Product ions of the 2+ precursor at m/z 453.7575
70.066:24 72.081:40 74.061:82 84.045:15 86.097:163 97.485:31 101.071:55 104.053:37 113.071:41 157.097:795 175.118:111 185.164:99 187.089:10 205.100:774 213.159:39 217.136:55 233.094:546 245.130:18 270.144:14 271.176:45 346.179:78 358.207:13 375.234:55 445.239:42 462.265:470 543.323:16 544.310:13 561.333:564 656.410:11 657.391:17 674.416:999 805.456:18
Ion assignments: 175.118 -> y1+ +R, 375.234 -> y3+ +SL, 462.265 -> y4+ +S, 561.333 -> y5+ +V, 674.416 -> y6+ +L, 805.456 -> y7+ +M, 233.094 -> b2+ +TM, 346.179 -> b3+ +L, 271.176 -> y2-NH3+, 358.207 -> y3-NH3+, 543.323 -> y5-H2O+, 544.310 -> y5-NH3+, 656.410 -> y6-H2O+, 657.391 -> y6-NH3+, 74.061 -> a1+, 205.100 -> a2+, 445.239 -> precursor-NH3++, 185.164 -> int. LV-CO, 213.159 -> int. LV, 217.136 -> int. ML-CO, 245.130 -> int. ML, 72.081 -> imm. V, 86.097 -> imm. L/I, 104.053 -> imm. M
Top hit: TMLVSSLR
Assignment confidence: 0.99
Modifications: none
Calculated mass: 905.5004 Da
Precursor error: +0.0 ppm
Share of listed intensity explained: 81%
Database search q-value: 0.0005
Precursor neutral mass: 905.500 Da
Peptide ends: one end was not made by the enzyme

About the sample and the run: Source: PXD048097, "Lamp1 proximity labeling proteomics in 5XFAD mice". The analysed material came from Mus musculus. Proteins were digested with trypsin. The mass spectrometer used was Q Exactive, with HCD as the fragmentation method.